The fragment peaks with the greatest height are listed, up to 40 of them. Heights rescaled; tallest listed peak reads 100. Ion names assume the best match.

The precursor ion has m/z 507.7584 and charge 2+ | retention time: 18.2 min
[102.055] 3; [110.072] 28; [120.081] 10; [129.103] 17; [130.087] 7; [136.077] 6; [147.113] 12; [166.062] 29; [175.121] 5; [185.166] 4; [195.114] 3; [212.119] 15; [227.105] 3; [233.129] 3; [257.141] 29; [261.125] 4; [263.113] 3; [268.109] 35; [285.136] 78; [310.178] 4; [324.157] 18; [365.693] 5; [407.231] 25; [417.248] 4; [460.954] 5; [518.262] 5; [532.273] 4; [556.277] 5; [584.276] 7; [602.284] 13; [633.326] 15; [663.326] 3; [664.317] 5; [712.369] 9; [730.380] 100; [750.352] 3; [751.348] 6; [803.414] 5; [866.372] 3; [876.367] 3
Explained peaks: 147.113: y1 +K, 310.178: y2 +Y, 407.231: y3 +P, 633.326: y5 +PE, 730.380: y6 +P, 365.693: y6++, 285.136: b2 +FH, 129.103: y1-H2O, 130.087: y1-NH3, 518.262: y4-H2O, 712.369: y6-H2O, 257.141: a2, 195.114: internal PP, 227.105: internal PE, 233.129: internal PY-CO, 261.125: internal PY, 324.157: internal PPE, 584.276: internal PPEPY, 102.055: imm. E, 110.072: imm. H, 120.081: imm. F, 136.077: imm. Y
Candidate sequences:
1. FHPPEPYK [near certain]
Chemical formula: C50H67N11O12; Calculated mass: 1013.4971 Da; Precursor mass error: +5.1 ppm; Intensity explained: 73%; Bonds covered: 5 of 7; Protein: Large ribosomal subunit protein uL6m (MRPL6, P32904); Protein positions: 188-195; Residues the ladder does not order: F1-H2, P4-E5

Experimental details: The material is from Saccharomyces cerevisiae. Sample conditions: material: mitochondria; genotype: fmp40 deletion; method: Orbitrap Exploris 480, DDA positive mode. Digested with trypsin. The technique used to fragment the peptides was HCD.